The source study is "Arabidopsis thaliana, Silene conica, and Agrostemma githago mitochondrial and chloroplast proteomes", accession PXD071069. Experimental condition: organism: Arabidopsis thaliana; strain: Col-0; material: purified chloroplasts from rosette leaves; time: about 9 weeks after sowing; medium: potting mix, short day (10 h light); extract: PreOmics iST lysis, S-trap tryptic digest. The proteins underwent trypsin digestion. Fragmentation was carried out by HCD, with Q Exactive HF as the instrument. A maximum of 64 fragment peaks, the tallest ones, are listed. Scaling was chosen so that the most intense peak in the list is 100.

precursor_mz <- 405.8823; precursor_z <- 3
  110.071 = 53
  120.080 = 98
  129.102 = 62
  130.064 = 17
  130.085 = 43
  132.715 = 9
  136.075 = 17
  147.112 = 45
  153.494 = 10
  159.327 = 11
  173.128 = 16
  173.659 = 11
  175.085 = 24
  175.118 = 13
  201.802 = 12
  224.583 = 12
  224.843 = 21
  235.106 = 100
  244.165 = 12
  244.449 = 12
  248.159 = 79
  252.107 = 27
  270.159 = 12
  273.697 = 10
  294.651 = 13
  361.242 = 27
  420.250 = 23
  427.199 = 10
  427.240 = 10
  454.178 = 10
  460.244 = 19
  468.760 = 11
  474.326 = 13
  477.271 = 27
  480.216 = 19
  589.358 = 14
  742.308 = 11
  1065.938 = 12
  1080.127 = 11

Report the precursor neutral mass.
1214.625 Da = 3 × (m/z − 1.00728).

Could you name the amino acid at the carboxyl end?
Lysine, i.e. K.

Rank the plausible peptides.
DFNHIDILTK (confidence 0.99)

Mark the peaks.
147.112 -> y1, 248.159 -> y2, 361.242 -> y3, 474.326 -> y4, 420.250 -> y7^2+, 477.271 -> y8^2+, 742.308 -> b6, 129.102 -> y1-H2O, 130.085 -> y1-NH3, 468.760 -> y8-NH3^2+, 235.106 -> a2, 252.107 -> int(NH), 480.216 -> int(NHID), 110.071 -> immonium H, 120.080 -> immonium F

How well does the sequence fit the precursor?
That is an error of -3.7 ppm, since the calculated m/z is 405.8838.

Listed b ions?
b6.

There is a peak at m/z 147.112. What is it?
m/z 147.112 is assigned as y1, that is, the last residue (K), charge 1+.

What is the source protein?
Putative ion channel POLLUX-like 2 (At5g43745, Q940Y9, Arabidopsis thaliana), residues 322 to 331 (shared; other genes: 3).